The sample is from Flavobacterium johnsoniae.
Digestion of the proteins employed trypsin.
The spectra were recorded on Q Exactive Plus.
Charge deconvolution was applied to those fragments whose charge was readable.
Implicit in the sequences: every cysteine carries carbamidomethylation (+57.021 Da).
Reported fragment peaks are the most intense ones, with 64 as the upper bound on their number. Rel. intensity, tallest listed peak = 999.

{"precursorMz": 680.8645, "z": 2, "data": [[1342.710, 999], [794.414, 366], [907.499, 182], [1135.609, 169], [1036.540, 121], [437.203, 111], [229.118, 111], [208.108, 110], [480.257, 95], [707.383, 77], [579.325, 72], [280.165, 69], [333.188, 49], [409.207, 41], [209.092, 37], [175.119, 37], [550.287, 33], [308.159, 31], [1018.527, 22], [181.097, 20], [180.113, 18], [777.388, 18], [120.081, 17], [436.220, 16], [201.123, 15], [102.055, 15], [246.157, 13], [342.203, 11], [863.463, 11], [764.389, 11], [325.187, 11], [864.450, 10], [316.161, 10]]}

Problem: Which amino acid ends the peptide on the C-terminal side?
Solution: R = arginine.

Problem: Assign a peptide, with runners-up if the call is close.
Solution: QPVELSQVFSAR (prob. 99%)

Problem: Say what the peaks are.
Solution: 102.055 Imm-E, 120.081 Imm-F, 175.119 y1, 201.123 LS internal, 208.108 b2-H2O, 209.092 b2-NH3, 229.118 VE internal, 246.157 y2, 308.159 b3-NH3, 316.161 y3-NH3, 325.187 b3, 333.188 y3, 342.203 VEL internal, 436.220 b4-H2O, 437.203 b4-NH3, 480.257 y4, 550.287 b5-NH3, 579.325 y5, 707.383 y6, 764.389 b7-H2O, 777.388 y7-NH3, 794.414 y7, 863.463 b8-H2O, 864.450 b8-NH3, 907.499 y8, 1018.527 y9-H2O, 1036.540 y9, 1135.609 y10